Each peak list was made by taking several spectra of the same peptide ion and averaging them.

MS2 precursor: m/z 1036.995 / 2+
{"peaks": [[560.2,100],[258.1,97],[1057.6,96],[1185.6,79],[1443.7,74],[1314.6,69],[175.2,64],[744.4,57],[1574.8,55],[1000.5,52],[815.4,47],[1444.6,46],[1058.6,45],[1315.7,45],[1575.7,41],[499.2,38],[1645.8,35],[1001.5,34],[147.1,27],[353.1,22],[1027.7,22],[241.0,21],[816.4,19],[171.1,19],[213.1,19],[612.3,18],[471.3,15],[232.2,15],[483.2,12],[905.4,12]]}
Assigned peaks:
m/z 175.2: y1 +R
m/z 560.2: y5
m/z 744.4: y7 +AL
m/z 815.4: y8 +A
m/z 1000.5: y10 +GQ
m/z 1057.6: y11 +G
m/z 1185.6: y12 +Q
m/z 1314.6: y13 +E
m/z 1443.7: y14 +E
m/z 1574.8: y15 +M
m/z 1645.8: y16 +A
m/z 258.1: b2 +EQ
m/z 499.2: b5 +VAA
m/z 241.0: b2-NH3
m/z 612.3: b6-H2O
m/z 471.3: a5
m/z 1027.7: precursor-H2O 2+
m/z 816.4: y8 M+1
m/z 1001.5: y10 M+1
m/z 1058.6: y11 M+1
m/z 1315.7: y13 M+1
m/z 1444.6: y14 M+1
m/z 1575.7: y15 M+1
Leading candidate: EQVAAMEEQGGQAALGWAAR
ID confidence: secure, 99%
Modifications: none
Formula: C87H137N27O30S
Theoretical neutral mass: 2071.9745 Da
Stretches of unproven order: E1-Q2, V3-A4, G11-Q12, A14-L15, G16-A19

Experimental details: Sampled organism(s): Zea mays. Note that fragmentation was by HCD. Fragment masses are of low resolution, good to about 0.5 m/z.